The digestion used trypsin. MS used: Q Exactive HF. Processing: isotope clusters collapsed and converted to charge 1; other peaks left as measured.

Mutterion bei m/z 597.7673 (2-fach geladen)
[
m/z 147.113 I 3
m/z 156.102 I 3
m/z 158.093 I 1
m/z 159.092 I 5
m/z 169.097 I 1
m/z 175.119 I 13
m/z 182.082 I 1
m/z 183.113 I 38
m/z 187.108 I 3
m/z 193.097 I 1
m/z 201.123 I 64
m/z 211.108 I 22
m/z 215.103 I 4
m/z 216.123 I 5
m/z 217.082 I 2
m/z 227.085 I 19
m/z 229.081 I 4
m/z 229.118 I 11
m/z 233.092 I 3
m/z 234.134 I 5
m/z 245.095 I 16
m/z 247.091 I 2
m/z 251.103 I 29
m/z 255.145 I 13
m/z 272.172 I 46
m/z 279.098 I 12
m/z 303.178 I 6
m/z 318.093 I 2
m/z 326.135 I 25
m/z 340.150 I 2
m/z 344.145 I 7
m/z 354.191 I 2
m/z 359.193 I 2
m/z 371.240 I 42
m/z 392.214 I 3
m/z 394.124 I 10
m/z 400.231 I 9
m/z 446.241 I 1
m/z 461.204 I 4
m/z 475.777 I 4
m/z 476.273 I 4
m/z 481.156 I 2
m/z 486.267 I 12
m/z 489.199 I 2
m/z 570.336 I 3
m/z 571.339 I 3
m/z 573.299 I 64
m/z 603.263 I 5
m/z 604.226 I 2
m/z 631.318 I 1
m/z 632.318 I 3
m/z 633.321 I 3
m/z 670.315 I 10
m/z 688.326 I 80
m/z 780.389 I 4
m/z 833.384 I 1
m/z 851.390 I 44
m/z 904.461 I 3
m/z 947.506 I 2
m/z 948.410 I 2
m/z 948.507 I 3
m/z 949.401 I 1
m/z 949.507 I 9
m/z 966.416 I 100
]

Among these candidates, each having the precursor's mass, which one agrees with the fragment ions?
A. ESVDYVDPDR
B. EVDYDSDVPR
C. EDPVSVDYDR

Option B.

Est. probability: 0.99
Annotation: 158.09 = y1-17 | 175.12 = y1 | 187.11 = int. VD-28 | 201.12 = a2 | 211.11 = b2-18 | 215.10 = int. VD | 229.12 = b2 | 251.10 = int. DY-28 | 255.15 = y2-17 | 272.17 = y2 | 279.10 = int. DY | 318.09 = int. DSD | 326.14 = b3-18 | 344.15 = b3 | 371.24 = y3 | 394.12 = int. DYD | 481.16 = int. DYDS | 486.27 = y4 | 489.20 = b4-18 | 573.30 = y5 | 604.23 = b5-18 | 670.32 = y6-18 | 688.33 = y6 | 833.38 = y7-18 | 851.39 = y7 | 948.41 = y8-18 | 966.42 = y8